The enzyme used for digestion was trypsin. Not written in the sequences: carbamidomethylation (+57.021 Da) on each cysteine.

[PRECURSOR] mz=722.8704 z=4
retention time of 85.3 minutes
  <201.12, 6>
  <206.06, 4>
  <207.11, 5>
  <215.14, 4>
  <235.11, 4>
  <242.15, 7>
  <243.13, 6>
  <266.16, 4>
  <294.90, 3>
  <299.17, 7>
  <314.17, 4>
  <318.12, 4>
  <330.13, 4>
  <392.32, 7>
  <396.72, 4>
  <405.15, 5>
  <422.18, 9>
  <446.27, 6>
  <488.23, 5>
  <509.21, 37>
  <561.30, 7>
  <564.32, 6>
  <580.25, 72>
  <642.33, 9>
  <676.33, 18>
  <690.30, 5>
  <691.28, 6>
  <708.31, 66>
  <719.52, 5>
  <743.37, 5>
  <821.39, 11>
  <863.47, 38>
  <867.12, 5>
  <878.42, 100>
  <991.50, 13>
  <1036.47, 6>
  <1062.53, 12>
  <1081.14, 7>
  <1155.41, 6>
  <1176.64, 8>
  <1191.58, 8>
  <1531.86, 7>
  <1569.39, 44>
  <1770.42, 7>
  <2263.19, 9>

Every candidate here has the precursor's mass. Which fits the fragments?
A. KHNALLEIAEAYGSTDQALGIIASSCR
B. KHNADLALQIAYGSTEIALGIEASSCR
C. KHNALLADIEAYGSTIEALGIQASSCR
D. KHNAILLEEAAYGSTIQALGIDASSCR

KHNALLADIEAYGSTIEALGIQASSCR, candidate C. Tally of matched b and y ions: 5 for A, 5 for B, 13 for C and 5 for D.

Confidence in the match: 99%
What each peak is: 207.11 AY-CO internal; 215.14 TI internal; 235.11 AY internal; 242.15 IQ internal; 243.13 IE internal; 266.16 b2; 299.17 NAL internal; 314.17 IEA internal; 318.12 y2-NH3; 405.15 y3-NH3; 422.18 y3; 509.21 y4; 564.32 b5; 580.25 y5; 690.30 y6-H2O; 691.28 y6-NH3; 708.31 y6; 821.39 y7; 863.47 b8; 878.42 y8; 991.50 y9; 1062.53 y10; 1176.64 b11; 1191.58 y11